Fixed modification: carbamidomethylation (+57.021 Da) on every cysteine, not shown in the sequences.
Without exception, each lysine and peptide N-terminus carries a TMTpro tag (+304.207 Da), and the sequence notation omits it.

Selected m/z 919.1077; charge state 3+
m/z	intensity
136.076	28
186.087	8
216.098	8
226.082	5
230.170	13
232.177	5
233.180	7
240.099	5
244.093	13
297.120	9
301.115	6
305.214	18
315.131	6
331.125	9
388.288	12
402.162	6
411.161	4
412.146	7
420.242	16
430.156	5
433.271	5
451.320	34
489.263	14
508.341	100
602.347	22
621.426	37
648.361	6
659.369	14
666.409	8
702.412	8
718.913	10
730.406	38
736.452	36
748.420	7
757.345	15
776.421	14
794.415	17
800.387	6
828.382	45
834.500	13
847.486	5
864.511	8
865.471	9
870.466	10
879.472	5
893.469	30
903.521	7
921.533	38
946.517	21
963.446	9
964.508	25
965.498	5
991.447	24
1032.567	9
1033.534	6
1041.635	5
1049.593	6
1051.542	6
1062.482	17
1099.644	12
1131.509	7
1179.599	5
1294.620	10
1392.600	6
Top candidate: DS[+79.9663]LGAYASQDANEQGQDLGK
Estimated confidence: 99%
Formula: C100[13C]14H182N27[15N]4O45P
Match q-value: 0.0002
Protein: 182 kDa tankyrase-1-binding protein (TNKS1BP1, Q9C0C2)
Position in protein: 892-911
Fragment annotation:
136.076	28	imm. Y
186.087	8	int(AN)
216.098	8	int(SQ)
226.082	5	?
230.170	13	?
232.177	5	?
233.180	7	?
240.099	5	?
244.093	13	int(QD)
297.120	9	?
301.115	6	int(DAN)
305.214	18	intact tag
315.131	6	int(QDA)
331.125	9	int(SQD)
388.288	12	?
402.162	6	int(ASQD)
411.161	4	?
412.146	7	?
420.242	16	b1
430.156	5	int(DANE)
433.271	5	?
451.320	34	y1
489.263	14	b2-H3PO4
508.341	100	y2
602.347	22	b3-H3PO4
621.426	37	y3
648.361	6	?
659.369	14	b4-H3PO4
666.409	8	?
702.412	8	?
718.913	10	?
730.406	38	b5-H3PO4
736.452	36	y4
748.420	7	?
757.345	15	b4
776.421	14	?
794.415	17	?
800.387	6	a5
828.382	45	b5
834.500	13	?
847.486	5	y5-NH3
864.511	8	y5
865.471	9	?
870.466	10	?
879.472	5	?
893.469	30	b6-H3PO4
903.521	7	y6-H2O
921.533	38	y6
946.517	21	?
963.446	9	a6
964.508	25	b7-H3PO4
965.498	5	?
991.447	24	b6
1032.567	9	y7-NH3
1033.534	6	?
1041.635	5	?
1049.593	6	y7
1051.542	6	b8-H3PO4
1062.482	17	b7
1099.644	12	?
1131.509	7	b8-H2O
1179.599	5	b9-H3PO4
1294.620	10	b10-H3PO4
1392.600	6	b10

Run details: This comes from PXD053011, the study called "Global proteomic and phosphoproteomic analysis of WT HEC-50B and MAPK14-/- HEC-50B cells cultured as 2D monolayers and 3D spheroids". Organism(s): Homo sapiens. Sample conditions: strain: HEC-50B; material: cells; time: 12 days culture; extract: phosphopeptides (Fe-NTA enrichment); mixed conditions: wild type and MAPK14 knockout, 2D monolayer and 3D spheroid; fraction: 4. Protease used: trypsin. The instrument in this experiment was Orbitrap Exploris 480; ions were fragmented by HCD.